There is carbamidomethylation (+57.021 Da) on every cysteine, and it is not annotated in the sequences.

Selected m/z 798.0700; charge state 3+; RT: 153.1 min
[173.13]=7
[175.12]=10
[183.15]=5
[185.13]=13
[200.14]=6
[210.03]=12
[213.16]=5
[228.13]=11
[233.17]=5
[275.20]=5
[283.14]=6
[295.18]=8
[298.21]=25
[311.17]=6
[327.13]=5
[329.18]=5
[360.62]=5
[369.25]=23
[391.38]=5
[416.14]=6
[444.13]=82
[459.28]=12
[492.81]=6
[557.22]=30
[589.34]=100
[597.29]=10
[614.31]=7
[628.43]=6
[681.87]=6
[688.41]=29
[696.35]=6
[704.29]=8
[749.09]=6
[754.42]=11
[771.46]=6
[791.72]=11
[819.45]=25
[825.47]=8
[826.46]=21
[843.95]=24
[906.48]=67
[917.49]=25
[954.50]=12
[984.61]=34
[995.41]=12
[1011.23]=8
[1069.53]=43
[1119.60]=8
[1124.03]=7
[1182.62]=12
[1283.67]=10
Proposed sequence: LGESNIVLAGGTENMSMVPFAVR
Confidence: strong
Modifications: none
Chemical formula: C103H170N28O33S2
Intensity explained: 34%
Bonds covered: 7 of 22
From protein: 3-ketoacyl-CoA thiolase, mitochondrial (acaa-2, O45552)
Residues: 107-129
Protein's organism: Caenorhabditis elegans
Measured neutral mass: 2391.188 Da
Order not shown by the fragments: L1-I6, V7-L8, A9-M15, P19-V22
Assignments:
| m/z | ion |
|---|---|
| 175.12 | y1 |
| 295.18 | y5(2+) |
| 589.34 | y5 |
| 597.29 | b6-17 |
| 614.31 | b6 |
| 688.41 | y6 |
| 696.35 | b7-17 |
| 819.45 | y7 |
| 826.46 | b8 |
| 906.48 | y8 |

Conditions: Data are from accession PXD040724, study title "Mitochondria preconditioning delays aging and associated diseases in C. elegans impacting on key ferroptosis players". organism=Caenorhabditis elegans. About 4000 worms per sample lysed with a TissueLyser II, in-solution tryptic digestion, micro-SPE clean-up, LC-MS/MS on a Q Exactive. Recorded for this sample: material: whole worms; extract: tryptic digest of worm lysate. The enzyme used for digestion was trypsin. For these measurements the instrument was Q Exactive.